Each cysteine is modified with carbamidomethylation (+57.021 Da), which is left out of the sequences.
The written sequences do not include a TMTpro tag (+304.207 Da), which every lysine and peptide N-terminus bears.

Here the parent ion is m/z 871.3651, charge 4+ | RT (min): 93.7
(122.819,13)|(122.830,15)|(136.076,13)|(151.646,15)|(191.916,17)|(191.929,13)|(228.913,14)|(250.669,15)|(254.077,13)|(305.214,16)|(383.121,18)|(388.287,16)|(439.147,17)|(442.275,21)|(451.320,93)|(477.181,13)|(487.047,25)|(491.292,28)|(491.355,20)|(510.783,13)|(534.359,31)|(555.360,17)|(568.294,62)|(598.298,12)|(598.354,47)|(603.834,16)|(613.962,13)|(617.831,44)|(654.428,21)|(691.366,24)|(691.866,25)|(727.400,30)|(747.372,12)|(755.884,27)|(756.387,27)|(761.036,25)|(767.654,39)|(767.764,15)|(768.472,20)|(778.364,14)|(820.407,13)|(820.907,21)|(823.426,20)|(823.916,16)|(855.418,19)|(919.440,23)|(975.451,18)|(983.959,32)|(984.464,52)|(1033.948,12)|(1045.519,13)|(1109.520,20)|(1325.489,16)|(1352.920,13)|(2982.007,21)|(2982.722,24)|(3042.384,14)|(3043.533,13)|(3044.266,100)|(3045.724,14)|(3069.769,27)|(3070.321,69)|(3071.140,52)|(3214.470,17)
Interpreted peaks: 305.21 cleaved tag; 442.28 b1; 451.32 y1; 510.78 b6^2; 534.36 y2-CH4SO; 555.36 b2; 568.29 b7^2; 598.35 y2; 617.83 b8^2; 654.43 b3; 691.37 b9^2; 691.87 b9^2 M+1; 727.40 y3; 747.37 b10-NH3^2; 755.88 b10^2; 756.39 b10^2 M+1; 768.47 b4; 820.41 b11^2; 820.91 b11^2 M+1; 919.44 b13-H3PO4^2; 983.96 b14-H3PO4^2; 984.46 b14-H3PO4^2 M+1
Potential peptides:
- HIVNHDDVFEES[Phospho]EELS[Phospho]S[Phospho]DEEM[Oxidation]K	95%
Theoretical neutral mass: 3481.4208 Da | Matched intensity: 43% | Backbone bonds with an ion: 13 of 21 | From protein: Erbin (Erbin, Q80TH2) | Residues: 584-605

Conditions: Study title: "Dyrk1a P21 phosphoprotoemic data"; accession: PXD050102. The sample was taken from Mus musculus. Conditions of this sample: material: whole brain; time: postnatal day 21; extract: phosphopeptide immunoaffinity enrichment. Protease for the digest: trypsin. Mass spectrometer: Orbitrap Fusion. Fragmentation method: HCD.